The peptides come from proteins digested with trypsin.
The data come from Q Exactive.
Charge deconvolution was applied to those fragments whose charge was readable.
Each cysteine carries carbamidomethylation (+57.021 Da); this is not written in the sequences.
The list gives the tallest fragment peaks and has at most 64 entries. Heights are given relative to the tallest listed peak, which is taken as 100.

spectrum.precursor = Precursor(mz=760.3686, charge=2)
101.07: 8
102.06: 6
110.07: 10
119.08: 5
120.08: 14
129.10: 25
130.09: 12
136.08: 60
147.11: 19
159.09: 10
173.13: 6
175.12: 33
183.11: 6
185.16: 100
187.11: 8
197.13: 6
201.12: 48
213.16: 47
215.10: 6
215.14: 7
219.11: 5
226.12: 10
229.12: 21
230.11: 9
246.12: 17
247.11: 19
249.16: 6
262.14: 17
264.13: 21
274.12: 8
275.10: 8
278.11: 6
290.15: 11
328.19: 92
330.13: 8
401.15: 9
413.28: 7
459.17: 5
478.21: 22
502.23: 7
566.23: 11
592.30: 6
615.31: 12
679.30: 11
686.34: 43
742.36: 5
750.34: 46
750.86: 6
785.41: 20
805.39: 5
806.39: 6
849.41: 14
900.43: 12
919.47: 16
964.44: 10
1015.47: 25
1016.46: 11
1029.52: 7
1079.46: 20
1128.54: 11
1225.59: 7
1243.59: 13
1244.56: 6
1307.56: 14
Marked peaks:
185.16 → a2
328.19 → b3
213.16 → b2
750.34 → y6
686.34 → y6-CH4SO
175.12 → y1
1015.47 → y9-CH4SO
1079.46 → y9
785.41 → y7-CH4SO
849.41 → y7
1307.56 → y11
615.31 → y5-CH4SO
900.43 → y8-CH4SO
566.23 → y4
290.15 → y2
679.30 → y5
964.44 → y8
330.13 → DDV internal
502.23 → y4-CH4SO
102.06 → immonium E
459.17 → DIDD internal
Putative IDs: {"VLDIDDVALM(ox)EDR": 0.99}
Modified residues: oxidation on M10 | Molecular formula: C63H106N16O25S | Theoretical neutral mass: 1518.7236 Da | Precursor error: -0.6 ppm | Bond coverage: 10 of 12 | Precursor neutral mass: 1518.723 Da | Order not shown by the fragments: V1-L2, M10-E11